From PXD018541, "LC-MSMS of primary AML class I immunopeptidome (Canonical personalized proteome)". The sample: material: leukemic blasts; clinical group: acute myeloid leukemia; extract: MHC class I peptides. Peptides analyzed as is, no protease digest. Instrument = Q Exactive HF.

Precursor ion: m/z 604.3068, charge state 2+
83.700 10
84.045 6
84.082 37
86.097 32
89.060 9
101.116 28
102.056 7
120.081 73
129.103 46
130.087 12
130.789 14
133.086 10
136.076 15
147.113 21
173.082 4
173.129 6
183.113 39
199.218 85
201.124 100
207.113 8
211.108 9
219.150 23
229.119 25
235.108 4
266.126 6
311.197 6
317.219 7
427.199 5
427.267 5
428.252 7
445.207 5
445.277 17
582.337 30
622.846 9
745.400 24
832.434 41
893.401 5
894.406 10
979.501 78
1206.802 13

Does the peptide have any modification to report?
No reportable modification.

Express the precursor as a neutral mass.
1206.599 Da, the result of (m/z minus 1.00728) times 2.

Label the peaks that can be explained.
m/z 147.113: y1
m/z 317.219: y3
m/z 445.277: y4
m/z 582.337: y5
m/z 745.400: y6
m/z 832.434: y7
m/z 979.501: y8
m/z 229.119: b2
m/z 129.103: y1-H2O
m/z 130.087: y1-NH3
m/z 427.267: y4-H2O
m/z 428.252: y4-NH3
m/z 211.108: b2-H2O
m/z 445.207: b4-H2O
m/z 102.056: a1
m/z 201.124: a2
m/z 207.113: internal FS-CO
m/z 235.108: internal FS
m/z 266.126: internal HQ
m/z 84.045: imm(E-H2O)
m/z 84.082: imm(K-NH3)
m/z 86.097: imm(L/I)
m/z 120.081: imm(F)
m/z 136.076: imm(Y)

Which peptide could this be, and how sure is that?
EVFSYHQGLK
Assignment confidence: 0.99
Runners-up: none close

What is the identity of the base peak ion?
m/z 201.124 is due to a2, that is, the first 2 residues (EV), charge 1+, minus CO.